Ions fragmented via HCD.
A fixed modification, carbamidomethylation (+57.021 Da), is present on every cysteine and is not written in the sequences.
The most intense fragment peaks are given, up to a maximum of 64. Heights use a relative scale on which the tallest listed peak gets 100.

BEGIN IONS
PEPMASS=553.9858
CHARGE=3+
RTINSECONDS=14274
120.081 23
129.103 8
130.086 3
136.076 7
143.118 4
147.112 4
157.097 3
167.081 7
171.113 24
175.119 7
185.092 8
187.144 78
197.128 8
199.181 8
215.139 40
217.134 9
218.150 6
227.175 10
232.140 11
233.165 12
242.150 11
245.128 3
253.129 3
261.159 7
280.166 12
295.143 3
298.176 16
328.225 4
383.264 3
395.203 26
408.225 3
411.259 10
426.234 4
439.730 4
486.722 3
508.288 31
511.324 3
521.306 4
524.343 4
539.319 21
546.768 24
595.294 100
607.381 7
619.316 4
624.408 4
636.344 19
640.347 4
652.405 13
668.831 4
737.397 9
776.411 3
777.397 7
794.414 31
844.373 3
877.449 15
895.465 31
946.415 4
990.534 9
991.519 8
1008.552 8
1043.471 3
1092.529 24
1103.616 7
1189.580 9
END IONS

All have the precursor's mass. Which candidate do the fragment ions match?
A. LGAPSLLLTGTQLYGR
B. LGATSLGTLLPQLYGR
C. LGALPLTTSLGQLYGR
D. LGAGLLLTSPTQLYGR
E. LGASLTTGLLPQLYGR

It is A, LGAPSLLLTGTQLYGR.

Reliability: high, 99%
Identified fragments: y1 (175.119), y2 (232.140), y3 (395.203), y4 (508.288), y5 (636.344), y6 (737.397), y7 (794.414), y8 (895.465), y9 (1008.552), b2 (171.113), b3 (242.150), b5 (426.234), b6 (539.319), b7 (652.405), y5-NH3 (619.316), y7-H2O (776.411), y7-NH3 (777.397), y8-H2O (877.449), y9-H2O (990.534), y9-NH3 (991.519), y10-H2O (1103.616), b5-H2O (408.225), b6-H2O (521.306), a2 (143.118), a6 (511.324), a7 (624.408), int. PSL-H2O (280.166), int. PSL (298.176), int. LLT (328.225), int. PSLL (411.259), int. PSLLL (524.343), imm. Y (136.076)